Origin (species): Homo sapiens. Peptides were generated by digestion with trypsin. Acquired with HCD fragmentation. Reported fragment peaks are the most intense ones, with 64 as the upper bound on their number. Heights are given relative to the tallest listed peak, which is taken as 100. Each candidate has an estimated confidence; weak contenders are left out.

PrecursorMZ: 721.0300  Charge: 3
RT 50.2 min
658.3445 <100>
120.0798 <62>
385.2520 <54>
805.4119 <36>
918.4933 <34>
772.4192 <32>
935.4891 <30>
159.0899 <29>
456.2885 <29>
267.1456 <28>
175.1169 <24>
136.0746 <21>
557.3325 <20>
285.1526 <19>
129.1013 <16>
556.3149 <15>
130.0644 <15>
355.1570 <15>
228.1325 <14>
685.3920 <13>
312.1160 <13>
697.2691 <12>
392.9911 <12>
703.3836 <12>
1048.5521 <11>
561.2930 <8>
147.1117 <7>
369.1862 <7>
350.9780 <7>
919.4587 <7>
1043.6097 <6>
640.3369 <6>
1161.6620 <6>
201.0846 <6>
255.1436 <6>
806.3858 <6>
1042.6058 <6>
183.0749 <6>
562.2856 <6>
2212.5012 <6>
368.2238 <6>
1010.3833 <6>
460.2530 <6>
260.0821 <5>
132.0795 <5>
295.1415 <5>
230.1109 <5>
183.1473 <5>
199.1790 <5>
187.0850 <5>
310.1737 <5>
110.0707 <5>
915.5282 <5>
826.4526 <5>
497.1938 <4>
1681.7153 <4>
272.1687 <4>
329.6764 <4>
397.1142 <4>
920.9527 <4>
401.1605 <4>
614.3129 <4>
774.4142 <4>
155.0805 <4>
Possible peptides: {"EAEADGAAWVLLYSQTAPLR": "high, 99%"}
PTMs: none | Elemental formula: C97H149N25O31 | Calculated mass: 2160.0851 Da | Precursor mass error: -7.8 ppm | Explained intensity: 36% | Source protein: Programmed cell death protein 7 (PDCD7, Q8N8D1) | Location: 197-216 | Taxon: Homo sapiens | Order taken from the database: E1-A2, E3-A4, D5-V10, P18-L19
Peak identities:
136.0746,immonium Y
159.0899,immonium W
175.1169,y1
183.0749,b2-H2O
201.0846,b2
312.1160,b3-H2O
368.2238,y3-NH3
385.2520,y3
401.1605,b4
456.2885,y4
557.3325,y5
685.3920,y6
697.2691,b8-H2O
772.4192,y7
935.4891,y8
1048.5521,y9
1161.6620,y10